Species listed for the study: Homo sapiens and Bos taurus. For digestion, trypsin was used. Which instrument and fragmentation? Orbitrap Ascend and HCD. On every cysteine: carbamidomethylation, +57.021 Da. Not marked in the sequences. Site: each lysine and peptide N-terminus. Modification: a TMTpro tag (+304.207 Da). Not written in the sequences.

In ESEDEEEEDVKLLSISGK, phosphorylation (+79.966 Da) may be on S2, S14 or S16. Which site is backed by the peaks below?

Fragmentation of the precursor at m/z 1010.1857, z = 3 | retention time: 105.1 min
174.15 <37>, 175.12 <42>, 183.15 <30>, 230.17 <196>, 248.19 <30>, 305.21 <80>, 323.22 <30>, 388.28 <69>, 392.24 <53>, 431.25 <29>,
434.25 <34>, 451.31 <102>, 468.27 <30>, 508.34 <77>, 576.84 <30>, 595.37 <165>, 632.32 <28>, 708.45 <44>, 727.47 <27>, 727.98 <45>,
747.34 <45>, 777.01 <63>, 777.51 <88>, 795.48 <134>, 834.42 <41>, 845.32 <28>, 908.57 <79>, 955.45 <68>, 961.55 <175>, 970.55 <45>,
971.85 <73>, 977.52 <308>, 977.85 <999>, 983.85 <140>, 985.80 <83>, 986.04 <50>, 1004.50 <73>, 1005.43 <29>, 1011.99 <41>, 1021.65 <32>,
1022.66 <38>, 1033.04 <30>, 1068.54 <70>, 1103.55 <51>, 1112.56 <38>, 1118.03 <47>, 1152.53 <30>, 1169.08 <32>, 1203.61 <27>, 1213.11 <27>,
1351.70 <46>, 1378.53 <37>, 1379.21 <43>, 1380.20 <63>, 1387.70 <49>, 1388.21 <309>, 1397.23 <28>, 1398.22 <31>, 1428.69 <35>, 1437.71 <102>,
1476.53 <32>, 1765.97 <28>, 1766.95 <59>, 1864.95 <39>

The modified residue is S2: ES[Phospho]EDEEEEDVKLLSISGK. Modification at S2 explains y9(2+) at 777.01, y5 at 795.48 and y6 at 908.57; modification at S14 does not. Looking at y3 at 595.37, y5 at 795.48 and y6 at 908.57, the match is with S2, not with S16.

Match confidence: confident, 99%
Matched peaks:
| m/z | ion |
|---|---|
| 451.31 | y1 |
| 508.34 | y2 |
| 595.37 | y3 |
| 708.45 | y4 |
| 795.48 | y5 |
| 908.57 | y6 |
| 1021.65 | y7 |
| 727.47 | y8(2+) |
| 777.01 | y9(2+) |
| 434.25 | b1 |
| 845.32 | b4 |
| 632.32 | b3-H3PO4 |
| 747.34 | b4-H3PO4 |
| 1005.43 | b6-H3PO4 |
| 1378.53 | b9-H3PO4 |
| 955.45 | b11-H3PO4(2+) |
| 1011.99 | b12-H3PO4(2+) |
| 1068.54 | b13-H3PO4(2+) |
| 1152.53 | b14-NH3(2+) |
| 977.52 | prec-H3PO4(3+) |
| 1004.50 | prec-NH3(3+) |
| 305.21 | intact tag |
| 727.98 | y8(2+)+i |
| 777.51 | y9(2+)+i |
| 977.85 | prec-H3PO4(3+)+i |
| 1022.66 | y7+i |